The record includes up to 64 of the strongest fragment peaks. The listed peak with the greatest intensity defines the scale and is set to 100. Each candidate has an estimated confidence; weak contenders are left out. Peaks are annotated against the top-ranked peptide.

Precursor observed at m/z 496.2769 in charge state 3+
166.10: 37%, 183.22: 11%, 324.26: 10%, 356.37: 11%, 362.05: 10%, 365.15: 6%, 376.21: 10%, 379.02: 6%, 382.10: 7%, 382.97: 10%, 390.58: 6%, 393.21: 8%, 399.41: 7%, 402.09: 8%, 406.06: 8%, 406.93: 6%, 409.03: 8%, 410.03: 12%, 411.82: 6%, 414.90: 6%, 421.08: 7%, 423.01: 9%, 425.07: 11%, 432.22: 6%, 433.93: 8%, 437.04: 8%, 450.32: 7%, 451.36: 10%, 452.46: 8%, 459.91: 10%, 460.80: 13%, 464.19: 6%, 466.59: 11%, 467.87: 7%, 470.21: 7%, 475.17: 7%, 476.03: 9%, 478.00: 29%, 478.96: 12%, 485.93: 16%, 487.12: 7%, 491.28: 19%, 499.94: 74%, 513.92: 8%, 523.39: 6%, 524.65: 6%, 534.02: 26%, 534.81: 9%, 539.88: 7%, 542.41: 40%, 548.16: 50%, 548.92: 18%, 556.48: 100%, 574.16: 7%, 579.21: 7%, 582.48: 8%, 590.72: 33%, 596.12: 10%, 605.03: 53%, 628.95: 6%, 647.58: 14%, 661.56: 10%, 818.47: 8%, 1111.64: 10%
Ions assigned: y1 (166.10), y3 (376.21), b3 (365.15), b3^2+ (183.22), b8^2+ (499.94), b9 (1111.64), b9^2+ (556.48), b10^2+ (605.03), b11^2+ (661.56), b10-18^2+ (596.12)
Candidates: {"HRAKIDNYIPIF": "fairly confident, 90%"}
Molecular formula: C70H107N19O17 | Calculated mass: 1485.8092 Da | Error: -0.2 ppm | Explained intensity: 35% | Protein match: V-type proton ATPase subunit d 1 (ATP6V0D1, A0ABM5EUP7) | Protein positions: 387-398 | Organism: Pogona vitticeps | Observed mass: 1485.809 Da | Residues whose order the peaks leave open: H1-A3, K4-Y8

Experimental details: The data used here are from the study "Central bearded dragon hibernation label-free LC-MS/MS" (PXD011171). This sample is of Pogona vitticeps origin. Peptides were generated by digestion with trypsin. MS instrument: Orbitrap Fusion Lumos. Fragments were measured at unit resolution, so match them within 0.5 m/z.